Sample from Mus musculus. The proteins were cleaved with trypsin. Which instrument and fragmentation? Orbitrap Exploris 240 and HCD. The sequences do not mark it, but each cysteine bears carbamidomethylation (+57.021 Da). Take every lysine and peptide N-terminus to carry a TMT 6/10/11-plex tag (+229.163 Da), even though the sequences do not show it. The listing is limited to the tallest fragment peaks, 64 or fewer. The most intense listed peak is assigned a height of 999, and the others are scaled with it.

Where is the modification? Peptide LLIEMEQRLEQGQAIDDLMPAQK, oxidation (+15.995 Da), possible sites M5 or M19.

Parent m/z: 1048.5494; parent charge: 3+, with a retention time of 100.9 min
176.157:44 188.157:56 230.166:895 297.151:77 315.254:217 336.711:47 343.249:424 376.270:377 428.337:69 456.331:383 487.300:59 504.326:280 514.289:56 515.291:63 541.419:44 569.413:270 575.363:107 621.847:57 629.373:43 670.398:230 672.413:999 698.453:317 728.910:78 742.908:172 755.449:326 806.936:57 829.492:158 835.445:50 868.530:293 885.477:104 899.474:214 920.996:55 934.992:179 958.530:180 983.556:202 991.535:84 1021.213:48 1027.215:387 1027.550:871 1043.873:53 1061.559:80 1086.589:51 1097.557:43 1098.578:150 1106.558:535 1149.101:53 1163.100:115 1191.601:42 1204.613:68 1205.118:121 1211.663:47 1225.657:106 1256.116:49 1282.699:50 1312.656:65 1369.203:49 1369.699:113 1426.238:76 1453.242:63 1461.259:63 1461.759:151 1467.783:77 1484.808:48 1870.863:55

A modification at M19 accounts for b13++ at 899.474, b6 at 958.530 and b17++ at 1106.558, whereas one at M5 does not. The modification lies on M19, hence LLIEMEQRLEQGQAIDDLM(ox)PAQK.

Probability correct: 99%
Fragment matches: 376.270 -> y1; 504.326 -> y2; 575.363 -> y3; 672.413 -> y4; 336.711 -> y4++; 343.249 -> b1; 456.331 -> b2; 569.413 -> b3; 698.453 -> b4; 829.492 -> b5; 958.530 -> b6; 1086.589 -> b7; 621.847 -> b8++; 1484.808 -> b10; 742.908 -> b10++; 806.936 -> b11++; 835.445 -> b12++; 899.474 -> b13++; 934.992 -> b14++; 991.535 -> b15++; 1106.558 -> b17++; 1163.100 -> b18++; 487.300 -> y2-NH3; 755.449 -> y5-CH4SO; 868.530 -> y6-CH4SO; 983.556 -> y7-CH4SO; 1098.578 -> y8-CH4SO; 1211.663 -> y9-CH4SO; 1282.699 -> y10-CH4SO; 1225.657 -> b8-NH3; 1467.783 -> b10-NH3; 1097.557 -> b17-H2O++; 315.254 -> a1; 428.337 -> a2; 541.419 -> a3; 1027.215 -> parent-CH4SO+++; 297.151 -> int(PAQ); 230.166 -> whole tag; 1027.550 -> parent-CH4SO+++ iso1